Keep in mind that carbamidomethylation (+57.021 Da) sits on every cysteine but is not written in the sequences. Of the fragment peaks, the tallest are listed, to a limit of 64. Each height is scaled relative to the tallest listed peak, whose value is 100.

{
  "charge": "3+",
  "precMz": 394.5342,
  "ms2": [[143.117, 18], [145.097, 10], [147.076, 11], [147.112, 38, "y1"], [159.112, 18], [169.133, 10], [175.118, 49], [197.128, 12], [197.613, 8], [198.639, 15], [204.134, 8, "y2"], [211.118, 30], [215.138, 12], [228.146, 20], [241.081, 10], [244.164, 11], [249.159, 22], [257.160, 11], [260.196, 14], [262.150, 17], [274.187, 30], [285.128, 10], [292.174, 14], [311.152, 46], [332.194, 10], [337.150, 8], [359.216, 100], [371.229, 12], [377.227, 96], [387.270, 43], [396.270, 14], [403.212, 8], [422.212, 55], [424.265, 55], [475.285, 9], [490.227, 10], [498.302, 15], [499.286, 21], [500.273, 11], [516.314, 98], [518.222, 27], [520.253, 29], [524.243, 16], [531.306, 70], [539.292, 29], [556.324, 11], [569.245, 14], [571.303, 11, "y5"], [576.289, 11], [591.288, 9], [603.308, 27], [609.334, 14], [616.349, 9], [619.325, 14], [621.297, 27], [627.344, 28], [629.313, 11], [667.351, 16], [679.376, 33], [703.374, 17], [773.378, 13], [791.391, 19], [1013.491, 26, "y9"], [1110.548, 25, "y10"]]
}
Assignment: APGTFHMVHGK, 90%
Modified residues: none
Elemental formula: C53H80N16O13S
Calculated monoisotopic mass: 1180.5811 Da
Mass error: -0.3 ppm
Share of listed intensity explained: 7%
Cleavages seen: 5 of 10
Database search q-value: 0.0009
From protein: Netrin-4 (NTN4, Q9HB63)
Position in protein: 282-292
Taxon: Homo sapiens
Measured neutral mass: 1180.581 Da

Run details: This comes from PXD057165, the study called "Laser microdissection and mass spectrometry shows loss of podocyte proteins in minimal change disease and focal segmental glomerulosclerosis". Taxon: Homo sapiens. Sample conditions: material: kidney glomeruli (laser-microdissected, FFPE biopsy); clinical group: membranous nephropathy. Digestion protease: trypsin. Data were collected on Q Exactive.